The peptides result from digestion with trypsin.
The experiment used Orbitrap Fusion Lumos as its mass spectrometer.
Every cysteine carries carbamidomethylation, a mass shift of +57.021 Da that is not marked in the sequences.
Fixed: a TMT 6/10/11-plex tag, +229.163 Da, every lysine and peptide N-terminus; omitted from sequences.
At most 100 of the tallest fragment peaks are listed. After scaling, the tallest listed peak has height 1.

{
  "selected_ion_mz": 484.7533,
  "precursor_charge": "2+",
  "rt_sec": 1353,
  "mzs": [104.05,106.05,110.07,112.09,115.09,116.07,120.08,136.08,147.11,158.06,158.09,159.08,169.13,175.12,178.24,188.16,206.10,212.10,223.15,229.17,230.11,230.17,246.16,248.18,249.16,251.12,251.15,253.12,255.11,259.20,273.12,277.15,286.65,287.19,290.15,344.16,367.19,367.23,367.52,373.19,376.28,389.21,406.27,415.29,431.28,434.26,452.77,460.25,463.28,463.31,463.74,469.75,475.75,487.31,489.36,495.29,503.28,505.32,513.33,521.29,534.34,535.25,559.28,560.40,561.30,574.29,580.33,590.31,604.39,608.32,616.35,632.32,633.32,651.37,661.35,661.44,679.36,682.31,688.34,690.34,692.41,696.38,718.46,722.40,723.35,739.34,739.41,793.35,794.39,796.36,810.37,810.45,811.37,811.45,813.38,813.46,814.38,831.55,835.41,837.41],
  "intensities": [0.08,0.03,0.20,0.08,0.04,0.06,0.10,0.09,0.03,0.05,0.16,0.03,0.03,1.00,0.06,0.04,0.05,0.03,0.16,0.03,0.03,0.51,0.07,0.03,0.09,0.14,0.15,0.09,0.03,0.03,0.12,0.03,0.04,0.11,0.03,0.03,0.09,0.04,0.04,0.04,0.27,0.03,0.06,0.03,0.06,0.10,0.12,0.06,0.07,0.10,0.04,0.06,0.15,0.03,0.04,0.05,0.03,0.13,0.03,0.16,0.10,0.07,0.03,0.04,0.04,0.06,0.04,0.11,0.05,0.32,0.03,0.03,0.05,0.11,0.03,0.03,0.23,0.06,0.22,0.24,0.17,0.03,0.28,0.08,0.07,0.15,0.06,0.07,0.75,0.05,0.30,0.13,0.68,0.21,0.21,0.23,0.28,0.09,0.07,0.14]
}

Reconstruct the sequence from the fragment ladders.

The 2+ precursor ion, m/z 484.7533, has neutral mass 967.492 Da.

y ladder, starting at 19.018 for water plus a proton, read from the C-terminus:
y1 175.12: +156.10 = R
y2 290.15: +115.03 = D
y 535.25: +245.10 = a mass that would fit M + N
y 682.31: +147.06 = F
Last y ion to whole peptide (MH+): 286.19 = G with the terminal +229.16

b series read N-terminus first; origin at a proton (1.007):
b1 287.19: +286.18 = G with the terminal +229.16
b2 434.26: +147.07 = F
b3 521.29: +87.03 = S
b4 608.32: +87.03 = S
b5 679.36: +71.04 = A
b6 794.39: +115.03 = D
The whole peptide (MH+ - H2O) lies 156.10 above the last b ion, matching R

Calculated mass 967.493 Da; matched peptide GFSSADR.

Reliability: 99%
Identified fragments: 112.09 (Imm-R-NH3), 120.08 (Imm-F), 158.09 (y1-NH3), 175.12 (y1), 230.17 (cleaved tag), 259.20 (a1), 273.12 (y2-NH3), 287.19 (b1), 290.15 (y2), 344.16 (y3-NH3), 406.27 (a2), 434.26 (b2), 475.75 (p-H2O++), 503.28 (b3-H2O), 521.29 (b3), 535.25 (y5), 580.33 (a4), 590.31 (b4-H2O), 608.32 (b4), 651.37 (a5), 661.35 (b5-H2O), 679.36 (b5), 682.31 (y6), 794.39 (b6)